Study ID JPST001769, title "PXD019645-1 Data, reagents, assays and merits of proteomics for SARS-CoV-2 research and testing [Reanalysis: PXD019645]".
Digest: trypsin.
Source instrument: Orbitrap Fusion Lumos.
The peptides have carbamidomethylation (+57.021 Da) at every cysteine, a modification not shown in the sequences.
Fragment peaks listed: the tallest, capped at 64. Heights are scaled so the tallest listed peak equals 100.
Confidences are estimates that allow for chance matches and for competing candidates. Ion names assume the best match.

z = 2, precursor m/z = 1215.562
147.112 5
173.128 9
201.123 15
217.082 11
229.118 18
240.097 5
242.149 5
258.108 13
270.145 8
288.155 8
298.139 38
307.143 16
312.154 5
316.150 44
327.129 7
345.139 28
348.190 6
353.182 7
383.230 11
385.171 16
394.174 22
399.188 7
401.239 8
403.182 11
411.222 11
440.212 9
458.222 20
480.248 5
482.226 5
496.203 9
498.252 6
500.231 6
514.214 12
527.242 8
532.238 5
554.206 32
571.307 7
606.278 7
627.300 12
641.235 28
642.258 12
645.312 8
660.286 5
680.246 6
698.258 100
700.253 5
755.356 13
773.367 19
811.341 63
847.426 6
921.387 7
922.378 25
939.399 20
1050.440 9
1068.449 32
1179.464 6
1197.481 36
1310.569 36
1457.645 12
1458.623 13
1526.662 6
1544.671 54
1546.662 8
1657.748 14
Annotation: 698.258 y6; 811.341 y7; 1544.671 y13; 316.150 b3; 298.139 b3-H2O; 1197.481 y10; 1310.569 y11; 1068.449 y9; 554.206 y4; 641.235 y5; 345.139 int(SEQ); 922.378 y8-NH3; 394.174 y3; 939.399 y8; 458.222 int(LSEQ); 773.367 b7; 229.118 b2; 307.143 y2; 201.123 a2; 1657.748 y14; 755.356 b7-H2O; 258.108 int(EQ); 627.300 b6-H2O; 1457.645 y12; 403.182 int(DSLS); 411.222 b4-H2O; 217.082 int(SE); 1050.440 y9-H2O; 288.155 a3; 645.312 b6; 327.129 int(SEQ-H2O); 921.387 y8-H2O; 498.252 b5-H2O; 500.231 int(LEEQ); 680.246 y6-H2O; 1526.662 y13-H2O; 348.190 int(ISF); 1179.464 y10-H2O; 240.097 int(EQ-H2O); 147.112 y1; 242.149 int(QI)
Shortlist:
1. IDSLSEQISFLEEQLGSCSCK (prob. 0.99)
Modifications: only the fixed ones | Formula: C101H164N26O39S2 | Cleavages seen: 17 of 20 | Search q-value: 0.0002 | Residues whose order the peaks leave open: I1-D2, L4-E6